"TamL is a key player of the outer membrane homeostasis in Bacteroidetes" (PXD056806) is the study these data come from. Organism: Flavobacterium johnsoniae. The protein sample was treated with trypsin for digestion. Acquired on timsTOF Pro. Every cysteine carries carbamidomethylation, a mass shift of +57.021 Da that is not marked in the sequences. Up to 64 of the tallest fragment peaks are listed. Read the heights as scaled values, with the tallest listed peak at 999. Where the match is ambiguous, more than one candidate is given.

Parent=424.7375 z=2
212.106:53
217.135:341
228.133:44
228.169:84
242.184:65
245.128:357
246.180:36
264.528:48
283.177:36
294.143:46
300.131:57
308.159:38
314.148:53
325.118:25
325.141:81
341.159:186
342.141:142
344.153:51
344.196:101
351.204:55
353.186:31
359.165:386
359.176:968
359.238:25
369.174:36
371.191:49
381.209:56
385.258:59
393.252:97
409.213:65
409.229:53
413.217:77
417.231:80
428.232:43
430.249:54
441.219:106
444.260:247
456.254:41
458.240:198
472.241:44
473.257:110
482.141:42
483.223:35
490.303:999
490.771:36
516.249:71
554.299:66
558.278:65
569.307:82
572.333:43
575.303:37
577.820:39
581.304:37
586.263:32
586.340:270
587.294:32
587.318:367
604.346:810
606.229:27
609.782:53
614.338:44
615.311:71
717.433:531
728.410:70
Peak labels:
217.14 → a2
228.13 → internal IN
228.17 → y2-H2O
245.13 → b2
246.18 → y2
341.16 → b3-H2O
342.14 → b3-NH3
344.20 → internal PFV
359.18 → b3
393.25 → y3
458.24 → internal NPFV
490.30 → y4
586.26 → b5-NH3
587.32 → y5-NH3
604.35 → y5
717.43 → y6
Sequences that fit:
1) MINPFVK - high
Modified residues: none
Theoretical neutral mass: 847.4626 Da
Mass error: -2.5 ppm
Explained intensity: 62%
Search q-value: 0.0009
From protein: Porin (SAMN05444388_101124, A0A1M5FVJ1)
Species: Flavobacterium johnsoniae